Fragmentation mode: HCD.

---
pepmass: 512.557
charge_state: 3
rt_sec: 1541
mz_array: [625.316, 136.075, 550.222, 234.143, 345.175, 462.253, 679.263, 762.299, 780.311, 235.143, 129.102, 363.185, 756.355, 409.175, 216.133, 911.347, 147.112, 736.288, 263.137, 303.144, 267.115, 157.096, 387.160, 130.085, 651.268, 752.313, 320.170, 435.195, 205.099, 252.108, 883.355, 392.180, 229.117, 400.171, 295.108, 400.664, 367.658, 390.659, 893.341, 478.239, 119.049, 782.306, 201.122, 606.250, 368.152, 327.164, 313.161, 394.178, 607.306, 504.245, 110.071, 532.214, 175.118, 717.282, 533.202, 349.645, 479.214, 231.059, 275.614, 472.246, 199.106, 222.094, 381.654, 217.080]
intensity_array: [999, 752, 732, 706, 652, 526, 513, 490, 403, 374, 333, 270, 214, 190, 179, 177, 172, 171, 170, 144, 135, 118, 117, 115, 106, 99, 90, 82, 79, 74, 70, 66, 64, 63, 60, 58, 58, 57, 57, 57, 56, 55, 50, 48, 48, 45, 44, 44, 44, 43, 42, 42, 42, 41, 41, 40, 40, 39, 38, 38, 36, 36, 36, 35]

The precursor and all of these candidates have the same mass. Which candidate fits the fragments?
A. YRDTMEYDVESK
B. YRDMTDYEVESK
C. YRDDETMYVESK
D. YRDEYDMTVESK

C, namely YRDDETMYVESK.

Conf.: 0.99
Assigned peaks: 147.112 [y1], 234.143 [y2], 363.185 [y3], 462.253 [y4], 625.316 [y5], 313.161 [y5(2+)], 756.355 [y6], 320.170 [b2], 435.195 [b3], 550.222 [b4], 275.614 [b4(2+)], 679.263 [b5], 780.311 [b6], 390.659 [b6(2+)], 911.347 [b7], 129.102 [y1-18], 130.085 [y1-17], 216.133 [y2-18], 345.175 [y3-18], 607.306 [y5-18], 303.144 [b2-17], 532.214 [b4-18], 762.299 [b6-18], 381.654 [b6-18(2+)], 893.341 [b7-18], 651.268 [a5], 752.313 [a6], 883.355 [a7], 201.122 [internal VE-28], 217.080 [internal ES], 229.117 [internal VE], 231.059 [internal DD], 235.143 [internal YV-28], 263.137 [internal YV], 267.115 [internal MY-28], 295.108 [internal MY], 387.160 [internal RDD], 392.180 [internal YVE], 394.178 [internal MYV], 479.214 [internal YVES], 136.075 [imm Y]